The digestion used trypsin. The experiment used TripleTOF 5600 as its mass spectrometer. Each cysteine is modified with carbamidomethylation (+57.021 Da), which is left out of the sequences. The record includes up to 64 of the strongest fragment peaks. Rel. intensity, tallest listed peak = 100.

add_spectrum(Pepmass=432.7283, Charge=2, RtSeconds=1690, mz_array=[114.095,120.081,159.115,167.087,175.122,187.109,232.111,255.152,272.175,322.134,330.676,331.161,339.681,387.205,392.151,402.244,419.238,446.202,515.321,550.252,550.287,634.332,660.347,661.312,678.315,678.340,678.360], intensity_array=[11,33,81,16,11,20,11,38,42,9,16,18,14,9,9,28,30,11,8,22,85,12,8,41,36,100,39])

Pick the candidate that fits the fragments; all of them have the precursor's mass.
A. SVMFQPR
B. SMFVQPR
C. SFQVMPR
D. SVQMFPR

Answer: D

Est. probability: 0.90
Peak assignments:
ion	m/z
y(1)	175.122
y(2)	272.175
y(3)	419.238
y(4)	550.287
y(5)	678.340
y(5)++	339.681
b(2)	187.109
b(4)	446.202
y(2)-NH3	255.152
y(5)-NH3	661.312
y(5)-NH3++	331.161
a(2)	159.115
imm(F)	120.081